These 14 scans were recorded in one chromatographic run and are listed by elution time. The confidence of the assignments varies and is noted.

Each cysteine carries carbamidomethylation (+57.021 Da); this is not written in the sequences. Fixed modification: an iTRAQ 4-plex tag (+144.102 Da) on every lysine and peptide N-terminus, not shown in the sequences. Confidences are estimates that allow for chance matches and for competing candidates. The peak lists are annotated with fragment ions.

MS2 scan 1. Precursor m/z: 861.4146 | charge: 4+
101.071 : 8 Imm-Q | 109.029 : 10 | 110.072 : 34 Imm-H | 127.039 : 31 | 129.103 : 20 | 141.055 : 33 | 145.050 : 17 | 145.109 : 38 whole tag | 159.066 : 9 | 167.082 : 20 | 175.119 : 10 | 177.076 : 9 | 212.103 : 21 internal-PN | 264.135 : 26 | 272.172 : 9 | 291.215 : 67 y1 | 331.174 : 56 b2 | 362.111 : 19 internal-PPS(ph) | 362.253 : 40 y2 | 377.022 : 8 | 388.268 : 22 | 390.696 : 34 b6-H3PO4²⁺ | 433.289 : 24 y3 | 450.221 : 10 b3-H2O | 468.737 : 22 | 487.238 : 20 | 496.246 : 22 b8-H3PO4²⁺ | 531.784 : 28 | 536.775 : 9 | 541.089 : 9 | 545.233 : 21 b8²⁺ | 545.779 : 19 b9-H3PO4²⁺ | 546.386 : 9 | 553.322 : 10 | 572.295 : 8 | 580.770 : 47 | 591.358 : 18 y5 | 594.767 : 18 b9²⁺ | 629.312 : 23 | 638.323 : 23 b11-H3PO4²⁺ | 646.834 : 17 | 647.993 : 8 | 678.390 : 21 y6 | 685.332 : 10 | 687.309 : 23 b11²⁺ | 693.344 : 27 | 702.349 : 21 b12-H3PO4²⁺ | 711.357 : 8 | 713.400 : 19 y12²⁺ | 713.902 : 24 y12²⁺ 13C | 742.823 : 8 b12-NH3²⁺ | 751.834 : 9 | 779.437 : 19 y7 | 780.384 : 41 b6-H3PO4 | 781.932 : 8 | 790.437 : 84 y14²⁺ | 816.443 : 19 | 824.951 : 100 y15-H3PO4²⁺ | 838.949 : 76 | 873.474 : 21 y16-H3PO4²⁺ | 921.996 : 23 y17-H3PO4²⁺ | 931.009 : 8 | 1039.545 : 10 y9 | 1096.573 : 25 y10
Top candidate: ADHRSS(ph)PNVANQPPS(ph)PGGKGPYTSGTAAK selected as M+1
Est. probability: 90%
Other contenders: ADHRS(ph)SPNVANQPPS(ph)PGGKGPYTSGTAAK selected as M+1 (confidence 5%)
These differ only in where the modification sits.
Modifications: phosphorylation on S6 and phosphorylation on S15 | Formula: C132[13C]9H227N42[15N]3O51P2

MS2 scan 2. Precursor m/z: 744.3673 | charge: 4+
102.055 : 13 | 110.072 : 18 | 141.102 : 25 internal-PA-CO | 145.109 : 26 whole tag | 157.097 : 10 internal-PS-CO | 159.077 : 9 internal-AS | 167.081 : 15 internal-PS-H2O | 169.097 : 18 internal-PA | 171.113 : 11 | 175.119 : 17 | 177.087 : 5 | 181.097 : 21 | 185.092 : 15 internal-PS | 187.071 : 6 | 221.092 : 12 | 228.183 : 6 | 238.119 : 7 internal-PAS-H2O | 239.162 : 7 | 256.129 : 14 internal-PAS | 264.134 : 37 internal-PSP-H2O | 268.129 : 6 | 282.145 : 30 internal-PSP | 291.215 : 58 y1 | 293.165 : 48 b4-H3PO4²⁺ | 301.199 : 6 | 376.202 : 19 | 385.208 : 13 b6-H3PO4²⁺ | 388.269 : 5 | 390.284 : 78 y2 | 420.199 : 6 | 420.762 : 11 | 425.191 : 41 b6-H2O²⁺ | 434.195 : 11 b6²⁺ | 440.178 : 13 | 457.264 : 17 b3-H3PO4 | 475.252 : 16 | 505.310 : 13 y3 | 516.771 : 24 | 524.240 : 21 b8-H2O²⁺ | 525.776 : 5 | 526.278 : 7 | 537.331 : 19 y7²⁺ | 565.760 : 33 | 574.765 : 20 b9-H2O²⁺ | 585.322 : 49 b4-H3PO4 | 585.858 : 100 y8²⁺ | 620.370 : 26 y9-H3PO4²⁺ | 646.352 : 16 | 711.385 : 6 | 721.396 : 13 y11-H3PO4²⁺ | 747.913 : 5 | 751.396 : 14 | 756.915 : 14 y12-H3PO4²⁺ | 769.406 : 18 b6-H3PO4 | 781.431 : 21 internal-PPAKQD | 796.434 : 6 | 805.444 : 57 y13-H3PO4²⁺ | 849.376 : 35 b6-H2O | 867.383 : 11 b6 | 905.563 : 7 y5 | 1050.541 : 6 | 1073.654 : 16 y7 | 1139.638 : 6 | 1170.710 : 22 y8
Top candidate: RSS(ph)QPSPTTVPASDS(ph)PPAKQDVK selected as M+2
Est. probability: 60%
Other contenders: RS(ph)SQPSPTTVPASDS(ph)PPAKQDVK selected as M+2 (confidence 25%); RSS(ph)QPSPT(ph)TVPASDSPPAKQDVK selected as M+2 (confidence 5%)
These differ only in where the modification sits.

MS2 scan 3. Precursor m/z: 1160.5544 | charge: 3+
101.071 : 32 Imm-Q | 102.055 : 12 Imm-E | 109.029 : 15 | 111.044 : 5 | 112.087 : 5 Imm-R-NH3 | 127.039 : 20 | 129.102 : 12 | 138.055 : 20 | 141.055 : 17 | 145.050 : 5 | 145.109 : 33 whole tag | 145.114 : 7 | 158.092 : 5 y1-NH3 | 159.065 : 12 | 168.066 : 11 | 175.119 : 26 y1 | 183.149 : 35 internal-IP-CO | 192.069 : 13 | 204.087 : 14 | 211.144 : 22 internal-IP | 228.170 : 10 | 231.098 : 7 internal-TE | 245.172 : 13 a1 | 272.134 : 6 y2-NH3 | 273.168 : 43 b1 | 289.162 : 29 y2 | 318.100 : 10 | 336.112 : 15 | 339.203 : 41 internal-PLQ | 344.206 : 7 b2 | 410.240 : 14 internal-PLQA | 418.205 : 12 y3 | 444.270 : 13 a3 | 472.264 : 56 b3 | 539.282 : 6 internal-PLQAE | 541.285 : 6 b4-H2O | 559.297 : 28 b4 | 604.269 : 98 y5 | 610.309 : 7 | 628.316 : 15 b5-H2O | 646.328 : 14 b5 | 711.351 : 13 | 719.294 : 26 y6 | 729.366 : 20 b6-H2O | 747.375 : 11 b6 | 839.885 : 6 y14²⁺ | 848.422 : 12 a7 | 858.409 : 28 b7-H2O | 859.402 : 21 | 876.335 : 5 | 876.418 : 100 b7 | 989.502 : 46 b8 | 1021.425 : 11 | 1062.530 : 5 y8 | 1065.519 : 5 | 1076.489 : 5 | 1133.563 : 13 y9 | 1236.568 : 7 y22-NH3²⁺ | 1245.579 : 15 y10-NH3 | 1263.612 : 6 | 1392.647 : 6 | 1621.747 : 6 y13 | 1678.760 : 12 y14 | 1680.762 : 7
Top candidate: QAQSSTEIPLQAESGQGTEEEAAKDGEENR selected as M+2
Est. probability: 65%
Other contenders: QAQSSTEIPLQAESGQ(deam)GTEEEAAKDGEENR selected as M+1 (confidence 25%); QAQSSTEIPLQ(deam)AESGQGTEEEAAKDGEENR selected as M+1 (confidence 10%)
The 1 Da shift has two readings: isotope or deamidation.

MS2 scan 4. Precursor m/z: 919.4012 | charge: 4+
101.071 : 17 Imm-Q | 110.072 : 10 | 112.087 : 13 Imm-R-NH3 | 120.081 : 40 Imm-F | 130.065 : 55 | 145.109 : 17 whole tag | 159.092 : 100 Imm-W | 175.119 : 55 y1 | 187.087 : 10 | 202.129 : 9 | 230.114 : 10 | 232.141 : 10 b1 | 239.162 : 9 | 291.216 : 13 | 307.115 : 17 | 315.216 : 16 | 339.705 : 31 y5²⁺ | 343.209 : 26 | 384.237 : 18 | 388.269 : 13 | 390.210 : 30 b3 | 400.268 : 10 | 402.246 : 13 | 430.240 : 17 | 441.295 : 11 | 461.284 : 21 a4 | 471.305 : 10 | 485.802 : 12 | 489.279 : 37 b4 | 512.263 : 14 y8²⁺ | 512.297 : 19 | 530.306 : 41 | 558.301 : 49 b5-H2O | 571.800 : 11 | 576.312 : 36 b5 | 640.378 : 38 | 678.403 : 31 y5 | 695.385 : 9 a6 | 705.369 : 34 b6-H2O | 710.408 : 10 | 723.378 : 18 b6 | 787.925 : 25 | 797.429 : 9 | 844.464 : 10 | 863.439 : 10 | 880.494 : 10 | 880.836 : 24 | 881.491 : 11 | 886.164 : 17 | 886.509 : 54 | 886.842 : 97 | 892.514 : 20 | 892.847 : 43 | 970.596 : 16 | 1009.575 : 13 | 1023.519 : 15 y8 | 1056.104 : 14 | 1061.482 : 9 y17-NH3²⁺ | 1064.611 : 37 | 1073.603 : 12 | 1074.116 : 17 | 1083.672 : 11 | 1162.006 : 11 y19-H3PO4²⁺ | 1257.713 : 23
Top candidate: STGVSFWTQDS(ph)DENEQERQSDTEDGSSKR selected as M+1
Est. probability: 35%
Other contenders: STGVSFWT(ph)QDSDENEQERQSDTEDGSSKR selected as M+1 (confidence 25%); STGVSFWTQDSDENEQERQS(ph)DTEDGSSKR selected as M+1 (confidence 25%)
These differ only in where the modification sits.

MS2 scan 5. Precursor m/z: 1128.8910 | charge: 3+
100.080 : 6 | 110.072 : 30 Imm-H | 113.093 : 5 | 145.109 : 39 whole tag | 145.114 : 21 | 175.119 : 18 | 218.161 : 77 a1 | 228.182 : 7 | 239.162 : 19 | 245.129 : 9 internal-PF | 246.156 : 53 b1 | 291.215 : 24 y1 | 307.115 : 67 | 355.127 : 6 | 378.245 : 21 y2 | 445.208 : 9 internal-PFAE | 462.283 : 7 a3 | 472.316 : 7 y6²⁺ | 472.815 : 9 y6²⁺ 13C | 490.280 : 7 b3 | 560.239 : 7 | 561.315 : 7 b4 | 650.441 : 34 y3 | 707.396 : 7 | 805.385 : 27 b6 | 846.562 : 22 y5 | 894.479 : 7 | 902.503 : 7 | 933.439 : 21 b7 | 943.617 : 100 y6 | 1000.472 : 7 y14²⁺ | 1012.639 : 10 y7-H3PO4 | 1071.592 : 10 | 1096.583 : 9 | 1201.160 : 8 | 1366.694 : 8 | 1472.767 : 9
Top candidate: TPFAEDQLHTVPERS(ph)PENS(ph)PPVKSK selected as M+2
Est. probability: 85%
Other contenders: TPFAEDQLHT(ph)VPERSPENS(ph)PPVKSK selected as M+2 (confidence 10%)
These differ only in where the modification sits.
Modifications: phosphorylation on S15 and phosphorylation on S19 | Formula: C134[13C]9H230N37[15N]3O50P2

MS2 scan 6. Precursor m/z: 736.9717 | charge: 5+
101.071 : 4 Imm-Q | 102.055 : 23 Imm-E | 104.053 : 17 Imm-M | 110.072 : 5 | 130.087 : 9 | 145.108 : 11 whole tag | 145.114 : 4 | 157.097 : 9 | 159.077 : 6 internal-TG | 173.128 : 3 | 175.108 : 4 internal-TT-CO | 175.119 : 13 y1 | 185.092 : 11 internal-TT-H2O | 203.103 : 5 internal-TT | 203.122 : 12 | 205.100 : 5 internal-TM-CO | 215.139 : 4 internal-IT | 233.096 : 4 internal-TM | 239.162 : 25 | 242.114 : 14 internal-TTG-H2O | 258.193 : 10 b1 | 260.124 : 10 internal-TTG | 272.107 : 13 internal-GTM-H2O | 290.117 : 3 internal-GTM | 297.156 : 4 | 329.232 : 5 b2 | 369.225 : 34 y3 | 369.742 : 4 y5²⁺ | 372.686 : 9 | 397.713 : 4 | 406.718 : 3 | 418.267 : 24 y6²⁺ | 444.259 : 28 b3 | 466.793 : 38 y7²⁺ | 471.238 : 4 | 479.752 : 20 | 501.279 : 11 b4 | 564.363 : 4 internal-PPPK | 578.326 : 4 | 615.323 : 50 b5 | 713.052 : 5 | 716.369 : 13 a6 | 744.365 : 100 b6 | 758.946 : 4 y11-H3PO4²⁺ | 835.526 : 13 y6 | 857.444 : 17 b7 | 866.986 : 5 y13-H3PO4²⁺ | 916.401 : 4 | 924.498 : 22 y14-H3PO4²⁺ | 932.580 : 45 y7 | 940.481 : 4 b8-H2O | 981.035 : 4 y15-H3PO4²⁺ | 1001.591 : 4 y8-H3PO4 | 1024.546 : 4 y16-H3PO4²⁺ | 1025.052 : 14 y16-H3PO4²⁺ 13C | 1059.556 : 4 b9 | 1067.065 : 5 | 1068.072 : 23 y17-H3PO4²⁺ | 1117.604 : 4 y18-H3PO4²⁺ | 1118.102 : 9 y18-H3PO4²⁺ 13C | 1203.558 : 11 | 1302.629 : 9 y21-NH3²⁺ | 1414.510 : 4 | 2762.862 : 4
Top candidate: IADGNEITTGTMVSSIDSEKQDS(ph)PPPKPPR selected as M+1
Est. probability: 99%
Modifications: phosphorylation on S23 | Formula: C145[13C]9H256N40[15N]3O56PS

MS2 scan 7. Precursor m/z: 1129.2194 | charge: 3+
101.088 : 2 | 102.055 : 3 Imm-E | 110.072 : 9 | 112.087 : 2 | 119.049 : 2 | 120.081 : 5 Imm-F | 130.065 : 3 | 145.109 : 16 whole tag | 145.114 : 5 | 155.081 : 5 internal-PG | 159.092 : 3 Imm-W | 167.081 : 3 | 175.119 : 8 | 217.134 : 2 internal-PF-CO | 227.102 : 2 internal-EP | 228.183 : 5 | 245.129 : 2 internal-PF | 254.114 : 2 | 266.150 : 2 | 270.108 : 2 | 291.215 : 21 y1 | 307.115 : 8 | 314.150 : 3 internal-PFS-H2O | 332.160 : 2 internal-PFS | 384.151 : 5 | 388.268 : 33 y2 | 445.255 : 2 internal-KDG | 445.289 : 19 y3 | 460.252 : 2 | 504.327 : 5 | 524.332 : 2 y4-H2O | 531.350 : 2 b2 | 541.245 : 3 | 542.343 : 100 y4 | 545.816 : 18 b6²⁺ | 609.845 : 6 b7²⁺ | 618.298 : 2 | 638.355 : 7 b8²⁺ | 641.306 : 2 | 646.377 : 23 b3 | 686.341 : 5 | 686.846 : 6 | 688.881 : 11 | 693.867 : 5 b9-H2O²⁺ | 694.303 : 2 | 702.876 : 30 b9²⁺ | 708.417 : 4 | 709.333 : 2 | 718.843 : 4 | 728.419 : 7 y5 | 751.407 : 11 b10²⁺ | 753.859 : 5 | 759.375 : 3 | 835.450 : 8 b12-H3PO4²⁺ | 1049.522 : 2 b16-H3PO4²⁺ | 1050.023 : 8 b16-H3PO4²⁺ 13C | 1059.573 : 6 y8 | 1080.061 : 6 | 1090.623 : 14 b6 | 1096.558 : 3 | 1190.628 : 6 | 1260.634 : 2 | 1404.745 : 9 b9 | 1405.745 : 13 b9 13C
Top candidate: NKDGKDQGEPVS(ph)PSEDEPFSWPGPK selected as M+2
Est. probability: 98%
Modifications: phosphorylation on S12 | Formula: C135[13C]12H224N35[15N]4O50P

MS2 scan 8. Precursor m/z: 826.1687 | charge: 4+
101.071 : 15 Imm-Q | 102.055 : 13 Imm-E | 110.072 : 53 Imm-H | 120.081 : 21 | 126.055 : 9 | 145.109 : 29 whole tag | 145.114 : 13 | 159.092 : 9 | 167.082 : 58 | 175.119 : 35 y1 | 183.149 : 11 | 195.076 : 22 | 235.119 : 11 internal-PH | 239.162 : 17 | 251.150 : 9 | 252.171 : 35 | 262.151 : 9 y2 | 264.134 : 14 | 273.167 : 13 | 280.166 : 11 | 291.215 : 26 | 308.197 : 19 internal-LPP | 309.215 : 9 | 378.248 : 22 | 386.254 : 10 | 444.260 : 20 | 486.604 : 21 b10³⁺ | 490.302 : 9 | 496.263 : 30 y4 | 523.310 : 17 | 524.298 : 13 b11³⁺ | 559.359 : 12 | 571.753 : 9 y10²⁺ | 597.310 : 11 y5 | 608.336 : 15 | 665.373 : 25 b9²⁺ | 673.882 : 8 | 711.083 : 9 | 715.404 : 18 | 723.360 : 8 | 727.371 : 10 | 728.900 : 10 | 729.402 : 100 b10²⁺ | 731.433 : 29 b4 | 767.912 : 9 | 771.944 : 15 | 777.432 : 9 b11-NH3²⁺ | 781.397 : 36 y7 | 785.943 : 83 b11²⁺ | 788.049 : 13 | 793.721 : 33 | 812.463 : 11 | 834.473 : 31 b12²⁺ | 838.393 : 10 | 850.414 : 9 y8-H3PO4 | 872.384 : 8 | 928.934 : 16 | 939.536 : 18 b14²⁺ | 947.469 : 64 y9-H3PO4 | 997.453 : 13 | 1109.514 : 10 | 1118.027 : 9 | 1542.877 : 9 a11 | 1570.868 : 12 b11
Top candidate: AKQDLRAEEQLPPLLS(ph)PPS(ph)PSTPHSR selected as M+2
Est. probability: 99%
Modifications: phosphorylation on S16 and phosphorylation on S19 | Formula: C132[13C]6H229N39[15N]2O48P2

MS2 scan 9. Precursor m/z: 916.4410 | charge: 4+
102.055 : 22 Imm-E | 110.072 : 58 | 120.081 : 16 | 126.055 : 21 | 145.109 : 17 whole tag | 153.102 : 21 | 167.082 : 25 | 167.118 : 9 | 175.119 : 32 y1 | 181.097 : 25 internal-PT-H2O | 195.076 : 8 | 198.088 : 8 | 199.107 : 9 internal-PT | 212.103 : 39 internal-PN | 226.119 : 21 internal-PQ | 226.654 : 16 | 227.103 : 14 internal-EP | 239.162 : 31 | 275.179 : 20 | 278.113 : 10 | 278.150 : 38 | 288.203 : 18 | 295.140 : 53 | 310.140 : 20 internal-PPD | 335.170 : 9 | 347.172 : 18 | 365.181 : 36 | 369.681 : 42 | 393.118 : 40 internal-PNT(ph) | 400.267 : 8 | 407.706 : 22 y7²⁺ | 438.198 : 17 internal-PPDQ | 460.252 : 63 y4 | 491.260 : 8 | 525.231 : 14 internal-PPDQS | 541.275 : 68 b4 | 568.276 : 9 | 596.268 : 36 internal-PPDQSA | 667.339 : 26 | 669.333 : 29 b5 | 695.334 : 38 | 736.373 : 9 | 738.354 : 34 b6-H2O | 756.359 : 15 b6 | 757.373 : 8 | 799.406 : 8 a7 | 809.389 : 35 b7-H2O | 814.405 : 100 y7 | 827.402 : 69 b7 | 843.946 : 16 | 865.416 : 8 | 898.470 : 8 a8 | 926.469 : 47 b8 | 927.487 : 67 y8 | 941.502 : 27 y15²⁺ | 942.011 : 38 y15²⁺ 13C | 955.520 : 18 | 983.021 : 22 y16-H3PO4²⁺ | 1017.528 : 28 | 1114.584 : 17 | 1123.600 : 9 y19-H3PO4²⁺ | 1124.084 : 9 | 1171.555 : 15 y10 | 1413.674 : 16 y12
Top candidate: SPPDQSAVPNT(ph)PPST(ph)PVKLEEDLPQEPTSR selected as M+1
Est. probability: 65%
Other contenders: SPPDQSAVPNTPPS(ph)T(ph)PVKLEEDLPQEPTSR selected as M+1 (confidence 15%); SPPDQSAVPNT(ph)PPS(ph)TPVKLEEDLPQEPTSR selected as M+1 (confidence 5%)
These differ only in where the modification sits.

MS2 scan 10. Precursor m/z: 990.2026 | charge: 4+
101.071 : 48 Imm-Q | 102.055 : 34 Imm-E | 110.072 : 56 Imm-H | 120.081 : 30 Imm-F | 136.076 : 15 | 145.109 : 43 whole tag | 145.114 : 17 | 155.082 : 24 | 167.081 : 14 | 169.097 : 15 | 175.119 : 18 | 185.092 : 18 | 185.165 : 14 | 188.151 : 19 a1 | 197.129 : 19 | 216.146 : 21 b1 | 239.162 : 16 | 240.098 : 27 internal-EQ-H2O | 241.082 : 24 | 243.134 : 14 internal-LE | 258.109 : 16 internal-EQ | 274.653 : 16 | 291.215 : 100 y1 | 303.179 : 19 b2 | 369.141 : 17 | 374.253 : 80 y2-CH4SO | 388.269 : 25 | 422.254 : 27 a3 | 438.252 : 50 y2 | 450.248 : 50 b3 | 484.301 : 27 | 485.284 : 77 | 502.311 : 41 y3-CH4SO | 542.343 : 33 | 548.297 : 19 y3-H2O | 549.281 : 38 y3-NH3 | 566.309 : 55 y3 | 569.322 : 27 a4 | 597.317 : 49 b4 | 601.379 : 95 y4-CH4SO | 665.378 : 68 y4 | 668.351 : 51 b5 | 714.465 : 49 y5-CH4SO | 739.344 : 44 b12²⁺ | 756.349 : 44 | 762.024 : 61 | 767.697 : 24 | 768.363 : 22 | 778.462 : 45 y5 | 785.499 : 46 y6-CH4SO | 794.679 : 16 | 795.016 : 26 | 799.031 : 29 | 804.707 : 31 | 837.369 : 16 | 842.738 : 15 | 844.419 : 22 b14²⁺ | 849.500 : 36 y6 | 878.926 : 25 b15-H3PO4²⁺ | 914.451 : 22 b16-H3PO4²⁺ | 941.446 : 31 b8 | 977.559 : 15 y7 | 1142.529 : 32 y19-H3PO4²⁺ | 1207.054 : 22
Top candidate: ASFFAASDENHRPLS(ph)AASNS(ph)DQLEEQALVQM(ox)K selected as M+2
Est. probability: 45%
Other contenders: ASFFAASDENHRPLS(ph)AAS(ph)NSDQLEEQALVQM(ox)K selected as M+2 (confidence 40%); ASFFAASDENHRPLS(ph)AAS(ph)N(deam)SDQLEEQALVQM(ox)K selected as M+1 (confidence 5%)

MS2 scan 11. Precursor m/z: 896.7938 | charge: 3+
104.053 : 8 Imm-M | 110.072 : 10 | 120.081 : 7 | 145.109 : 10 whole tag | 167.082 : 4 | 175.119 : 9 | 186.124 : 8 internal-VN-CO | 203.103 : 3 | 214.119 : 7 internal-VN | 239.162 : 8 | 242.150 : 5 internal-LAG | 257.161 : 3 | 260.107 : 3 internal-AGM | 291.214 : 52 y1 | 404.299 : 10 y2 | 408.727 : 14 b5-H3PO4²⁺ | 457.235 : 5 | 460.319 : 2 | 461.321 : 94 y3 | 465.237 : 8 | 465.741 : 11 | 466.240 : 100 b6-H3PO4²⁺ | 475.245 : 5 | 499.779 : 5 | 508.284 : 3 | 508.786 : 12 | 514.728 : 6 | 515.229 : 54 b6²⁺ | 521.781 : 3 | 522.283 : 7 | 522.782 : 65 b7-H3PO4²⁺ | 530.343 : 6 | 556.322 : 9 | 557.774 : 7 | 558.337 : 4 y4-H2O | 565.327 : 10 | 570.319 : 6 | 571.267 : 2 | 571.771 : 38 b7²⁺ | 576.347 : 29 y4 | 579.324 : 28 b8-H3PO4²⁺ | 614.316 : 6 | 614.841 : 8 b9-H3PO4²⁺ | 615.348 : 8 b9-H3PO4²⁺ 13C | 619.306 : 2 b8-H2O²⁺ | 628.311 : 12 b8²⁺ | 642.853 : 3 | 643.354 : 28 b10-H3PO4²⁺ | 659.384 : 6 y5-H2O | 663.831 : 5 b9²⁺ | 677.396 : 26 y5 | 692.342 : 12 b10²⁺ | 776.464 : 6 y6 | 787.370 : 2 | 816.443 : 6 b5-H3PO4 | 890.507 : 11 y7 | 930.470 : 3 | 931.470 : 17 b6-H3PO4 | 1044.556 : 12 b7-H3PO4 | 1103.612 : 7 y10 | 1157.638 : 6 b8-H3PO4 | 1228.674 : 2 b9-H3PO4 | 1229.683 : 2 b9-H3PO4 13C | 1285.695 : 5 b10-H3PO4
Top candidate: T(ph)KSNDDLLAGMAGGVNVTN(deam)GIK
Est. probability: 90%
Modifications: phosphorylation on T1 and deamidation on N19 | Formula: C102[13C]9H191N29[15N]3O40PS

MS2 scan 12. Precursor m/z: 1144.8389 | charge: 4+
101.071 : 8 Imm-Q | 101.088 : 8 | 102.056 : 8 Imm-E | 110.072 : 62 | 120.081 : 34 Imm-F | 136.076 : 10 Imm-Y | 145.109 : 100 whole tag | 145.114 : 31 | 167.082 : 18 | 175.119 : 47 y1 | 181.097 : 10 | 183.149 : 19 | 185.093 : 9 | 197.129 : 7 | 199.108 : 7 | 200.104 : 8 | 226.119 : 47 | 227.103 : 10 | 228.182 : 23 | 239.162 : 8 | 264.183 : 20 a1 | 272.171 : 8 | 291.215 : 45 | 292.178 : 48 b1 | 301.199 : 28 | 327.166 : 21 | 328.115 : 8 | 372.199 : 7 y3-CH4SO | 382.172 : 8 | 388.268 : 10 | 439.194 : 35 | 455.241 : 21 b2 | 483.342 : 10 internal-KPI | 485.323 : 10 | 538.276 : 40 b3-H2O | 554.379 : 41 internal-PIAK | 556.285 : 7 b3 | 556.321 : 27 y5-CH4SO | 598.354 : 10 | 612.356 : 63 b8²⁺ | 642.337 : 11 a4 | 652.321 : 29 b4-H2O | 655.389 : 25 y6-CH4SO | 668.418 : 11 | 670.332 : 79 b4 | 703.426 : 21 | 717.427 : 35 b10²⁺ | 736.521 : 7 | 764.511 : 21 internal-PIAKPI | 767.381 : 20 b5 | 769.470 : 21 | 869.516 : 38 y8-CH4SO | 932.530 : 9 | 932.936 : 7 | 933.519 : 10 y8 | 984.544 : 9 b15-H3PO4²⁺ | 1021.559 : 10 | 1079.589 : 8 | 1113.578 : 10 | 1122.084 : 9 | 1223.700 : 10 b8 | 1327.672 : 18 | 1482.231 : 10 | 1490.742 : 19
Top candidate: FYTNPIAKPIPQT(ph)PESVGNKNNSSSNVEDTIVALNM(ox)R selected as M+2
Est. probability: 45%
Other contenders: FYTNPIAKPIPQTPES(ph)VGNKNNSSSNVEDTIVALNM(ox)R selected as M+2 (confidence 5%); FYTNPIAKPIPQTPESVGNKNNS(ph)SSNVEDTIVALNM(ox)R selected as M+2 (confidence 5%); FYTNPIAKPIPQTPESVGNKNNSSS(ph)NVEDTIVALNM(ox)R selected as M+2 (confidence 5%)
These differ only in where the modification sits.

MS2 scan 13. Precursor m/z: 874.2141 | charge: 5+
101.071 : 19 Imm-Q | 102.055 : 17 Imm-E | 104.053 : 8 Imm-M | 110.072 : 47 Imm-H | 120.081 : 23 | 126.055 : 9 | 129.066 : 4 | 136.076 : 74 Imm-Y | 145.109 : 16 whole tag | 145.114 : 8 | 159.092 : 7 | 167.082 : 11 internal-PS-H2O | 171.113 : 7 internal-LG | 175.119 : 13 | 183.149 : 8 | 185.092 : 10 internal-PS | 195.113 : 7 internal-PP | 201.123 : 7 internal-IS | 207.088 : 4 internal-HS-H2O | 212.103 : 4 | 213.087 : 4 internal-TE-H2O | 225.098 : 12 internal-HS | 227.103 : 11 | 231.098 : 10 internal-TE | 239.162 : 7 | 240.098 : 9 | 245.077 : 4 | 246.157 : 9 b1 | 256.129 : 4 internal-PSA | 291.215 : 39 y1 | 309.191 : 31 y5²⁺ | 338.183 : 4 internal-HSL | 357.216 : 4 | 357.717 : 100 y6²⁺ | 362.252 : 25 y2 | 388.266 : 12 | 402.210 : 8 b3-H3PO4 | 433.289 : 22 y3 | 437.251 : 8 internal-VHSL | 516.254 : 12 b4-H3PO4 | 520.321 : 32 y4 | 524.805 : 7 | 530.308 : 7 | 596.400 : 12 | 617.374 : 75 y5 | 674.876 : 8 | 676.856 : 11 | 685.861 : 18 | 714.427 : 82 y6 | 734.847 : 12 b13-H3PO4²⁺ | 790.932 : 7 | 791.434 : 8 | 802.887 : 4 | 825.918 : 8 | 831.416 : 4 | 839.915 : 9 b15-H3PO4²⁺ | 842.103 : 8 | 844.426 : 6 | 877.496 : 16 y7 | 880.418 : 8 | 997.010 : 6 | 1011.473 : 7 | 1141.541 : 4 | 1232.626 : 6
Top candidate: TSS(ph)NASTISGRLS(ph)PIMTEQDDLGDGDVHSLVYPPSAAK selected as M+2
Est. probability: 20%
Other contenders: TS(ph)SNASTISGRLS(ph)PIMTEQDDLGDGDVHSLVYPPSAAK selected as M+2 (confidence 20%); TSSNAS(ph)TISGRLS(ph)PIMTEQDDLGDGDVHSLVYPPSAAK selected as M+2 (confidence 10%); TSS(ph)NAS(ph)TISGRLSPIMTEQDDLGDGDVHSLVYPPSAAK selected as M+2 (confidence 10%)
These differ only in where the modification sits.

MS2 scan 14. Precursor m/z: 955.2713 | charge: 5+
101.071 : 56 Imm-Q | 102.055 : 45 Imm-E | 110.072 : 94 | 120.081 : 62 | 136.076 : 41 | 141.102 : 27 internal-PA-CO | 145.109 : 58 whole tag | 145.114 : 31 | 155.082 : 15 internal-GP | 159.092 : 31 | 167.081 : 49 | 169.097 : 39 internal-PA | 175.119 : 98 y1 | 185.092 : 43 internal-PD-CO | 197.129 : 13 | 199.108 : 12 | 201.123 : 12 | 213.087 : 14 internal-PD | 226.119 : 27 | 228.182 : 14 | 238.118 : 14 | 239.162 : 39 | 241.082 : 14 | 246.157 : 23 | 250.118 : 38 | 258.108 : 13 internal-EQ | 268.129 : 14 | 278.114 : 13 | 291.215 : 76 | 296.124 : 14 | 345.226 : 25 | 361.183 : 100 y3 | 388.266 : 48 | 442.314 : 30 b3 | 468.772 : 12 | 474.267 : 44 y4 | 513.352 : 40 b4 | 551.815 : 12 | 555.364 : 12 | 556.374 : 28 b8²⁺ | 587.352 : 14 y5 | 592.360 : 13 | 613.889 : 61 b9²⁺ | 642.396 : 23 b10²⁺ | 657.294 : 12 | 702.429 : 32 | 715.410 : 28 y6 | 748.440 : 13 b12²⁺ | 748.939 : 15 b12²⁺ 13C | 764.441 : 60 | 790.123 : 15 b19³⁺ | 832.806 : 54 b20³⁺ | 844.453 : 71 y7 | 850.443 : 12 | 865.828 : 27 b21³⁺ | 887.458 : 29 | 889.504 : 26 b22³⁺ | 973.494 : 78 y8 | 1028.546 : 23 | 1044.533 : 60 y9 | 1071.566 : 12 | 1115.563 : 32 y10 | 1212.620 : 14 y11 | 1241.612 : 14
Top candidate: IALALNKVDGPDVALKDSDQVAQS(ph)DGEES(ph)PAAEEQLLGER selected as M+2
Est. probability: 45%
Other contenders: IALALNKVDGPDVALKDS(ph)DQVAQSDGEES(ph)PAAEEQLLGER selected as M+2 (confidence 45%); IALALNKVDGPDVALKDS(ph)DQVAQS(ph)DGEESPAAEEQLLGER selected as M+2 (confidence 5%)
These differ only in where the modification sits.

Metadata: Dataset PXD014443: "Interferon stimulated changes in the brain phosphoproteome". Sample from Mus musculus. Experimental condition: material: primary astrocytes; extract: singly phosphorylated peptides; fraction: 2. The sample was digested using trypsin. Acquisition instrument: Q Exactive.